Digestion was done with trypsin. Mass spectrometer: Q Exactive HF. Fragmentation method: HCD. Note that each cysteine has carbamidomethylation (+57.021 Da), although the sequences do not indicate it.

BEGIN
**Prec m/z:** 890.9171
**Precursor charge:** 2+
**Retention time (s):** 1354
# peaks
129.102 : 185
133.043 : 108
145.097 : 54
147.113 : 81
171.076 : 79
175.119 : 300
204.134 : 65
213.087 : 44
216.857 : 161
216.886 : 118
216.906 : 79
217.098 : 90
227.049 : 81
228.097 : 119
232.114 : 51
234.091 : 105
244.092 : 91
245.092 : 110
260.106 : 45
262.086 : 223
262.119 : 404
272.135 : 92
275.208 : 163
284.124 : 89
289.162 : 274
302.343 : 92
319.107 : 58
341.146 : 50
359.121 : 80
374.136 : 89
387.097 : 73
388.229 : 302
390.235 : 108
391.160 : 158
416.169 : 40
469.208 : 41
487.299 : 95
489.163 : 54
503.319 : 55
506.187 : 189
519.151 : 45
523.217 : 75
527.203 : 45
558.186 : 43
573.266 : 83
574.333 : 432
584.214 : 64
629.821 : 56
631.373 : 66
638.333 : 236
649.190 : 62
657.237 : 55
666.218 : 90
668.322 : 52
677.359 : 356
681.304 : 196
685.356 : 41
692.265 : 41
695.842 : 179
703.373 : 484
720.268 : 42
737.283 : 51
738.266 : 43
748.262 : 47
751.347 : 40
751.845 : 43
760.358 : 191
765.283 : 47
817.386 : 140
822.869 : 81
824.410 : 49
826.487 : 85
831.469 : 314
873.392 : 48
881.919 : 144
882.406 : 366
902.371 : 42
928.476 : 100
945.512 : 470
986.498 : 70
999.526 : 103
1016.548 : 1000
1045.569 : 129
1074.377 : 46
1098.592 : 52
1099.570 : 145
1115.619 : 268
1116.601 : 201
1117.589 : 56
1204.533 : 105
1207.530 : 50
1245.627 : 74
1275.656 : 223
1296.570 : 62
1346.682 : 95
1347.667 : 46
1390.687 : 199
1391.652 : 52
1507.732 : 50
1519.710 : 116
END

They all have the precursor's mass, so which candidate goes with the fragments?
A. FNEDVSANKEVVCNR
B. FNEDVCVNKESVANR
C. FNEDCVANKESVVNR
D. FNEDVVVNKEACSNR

It's C: FNEDCVANKESVVNR. How many b and y ions match? 12 for A, 14 for B, 22 for C and 13 for D.

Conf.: confident
Fragment assignments: 133.043 is C(cam) immonium | 175.119 is y1 | 232.114 is internal CV-CO | 244.092 is internal NE | 245.092 is b2-NH3 | 260.106 is internal CV | 262.119 is b2 | 272.135 is y2-NH3 | 289.162 is y2 | 359.121 is internal NED | 374.136 is b3-NH3 | 388.229 is y3 | 391.160 is b3 | 487.299 is y4 | 489.163 is b4-NH3 | 506.187 is b4 | 519.151 is internal NEDC | 574.333 is y5 | 629.821 is y11-NH3 2+ | 638.333 is y11 2+ | 649.190 is b5-NH3 | 666.218 is b5 | 685.356 is y6-H2O | 695.842 is y12 2+ | 703.373 is y6 | 748.262 is b6-NH3 | 751.347 is y13-H2O 2+ | 751.845 is y13-NH3 2+ | 760.358 is y13 2+ | 765.283 is b6 | 817.386 is y14 2+ | 831.469 is y7 | 881.919 is parent-H2O 2+ | 882.406 is parent-NH3 2+ | 928.476 is y8-NH3 | 945.512 is y8 | 999.526 is y9-NH3 | 1016.548 is y9 | 1098.592 is y10-NH3 | 1115.619 is y10 | 1275.656 is y11 | 1390.687 is y12 | 1519.710 is y13